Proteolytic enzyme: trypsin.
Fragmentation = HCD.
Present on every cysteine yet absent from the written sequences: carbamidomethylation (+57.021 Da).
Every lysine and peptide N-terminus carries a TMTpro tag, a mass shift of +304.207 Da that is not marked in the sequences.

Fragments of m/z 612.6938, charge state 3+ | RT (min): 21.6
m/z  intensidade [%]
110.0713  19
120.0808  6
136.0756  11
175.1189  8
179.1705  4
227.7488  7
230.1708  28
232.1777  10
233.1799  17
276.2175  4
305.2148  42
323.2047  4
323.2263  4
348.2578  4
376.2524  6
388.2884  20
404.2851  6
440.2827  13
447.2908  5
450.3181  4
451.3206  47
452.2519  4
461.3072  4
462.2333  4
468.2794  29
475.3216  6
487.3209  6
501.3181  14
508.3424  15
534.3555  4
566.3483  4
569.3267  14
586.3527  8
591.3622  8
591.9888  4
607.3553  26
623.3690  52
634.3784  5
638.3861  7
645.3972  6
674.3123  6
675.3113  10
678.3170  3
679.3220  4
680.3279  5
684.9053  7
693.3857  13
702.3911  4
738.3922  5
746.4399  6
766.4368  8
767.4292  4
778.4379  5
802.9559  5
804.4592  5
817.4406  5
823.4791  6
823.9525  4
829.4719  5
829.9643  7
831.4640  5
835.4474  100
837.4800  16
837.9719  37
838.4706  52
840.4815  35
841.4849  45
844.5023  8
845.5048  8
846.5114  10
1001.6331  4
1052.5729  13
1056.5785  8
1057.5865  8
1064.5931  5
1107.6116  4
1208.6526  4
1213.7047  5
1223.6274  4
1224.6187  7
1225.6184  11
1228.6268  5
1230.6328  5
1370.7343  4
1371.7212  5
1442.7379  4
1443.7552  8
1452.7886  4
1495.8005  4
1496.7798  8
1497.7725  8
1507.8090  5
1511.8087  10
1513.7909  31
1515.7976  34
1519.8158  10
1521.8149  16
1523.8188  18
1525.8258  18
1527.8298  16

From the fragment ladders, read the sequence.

The precursor at m/z 612.6938, charge 3+, has a neutral mass of 1835.060 Da.

y series, read from the C-terminus, starting from water plus a proton (19.018):
y1 451.3206: +432.3028 = K(+304.21)
y2 566.3483: +115.0277 = D
y3 623.3690: +57.0207 = G
y4 738.3922: +115.0232 = perhaps D
y5 835.4474: +97.0552 = P
Last y -> MH+ (whole peptide): 1000.62 = a gap, not read here

b series, N-terminal residue first, counted from a proton (1.007):
b1 468.2794: +467.2721 = Y with the terminal +304.21
b2 569.3267: +101.0473 = T
b3 1001.6331: +432.3064 = K(+304.21)
b5 1213.7047: +212.0716 = a gap (could be D + P, in either order)
What is left from the last b ion to MH+ less water: 604.35 = a gap, not read here

These steps get as far as YTKP<115.0232>GDK, leaving the gaps open.

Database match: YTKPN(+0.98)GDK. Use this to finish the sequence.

- N(+0.98): calculated 115.027, observed 115.0232
Total: 1835.061 Da calculated, 1835.060 Da from the precursor.

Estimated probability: 99%
Peak annotations: 451.3206 y(1); 566.3483 y(2); 623.3690 y(3); 738.3922 y(4); 835.4474 y(5); 634.3784 y(6)++; 684.9053 y(7)++; 468.2794 b(1); 569.3267 b(2); 1001.6331 b(3); 501.3181 b(3)++; 1213.7047 b(5); 607.3553 b(5)++; 693.3857 b(7)++; 817.4406 y(5)-H2O; 440.2827 a(1); 746.4399 TKPN(+0.98) internal; 136.0756 Imm-Y; 305.2148 intact tag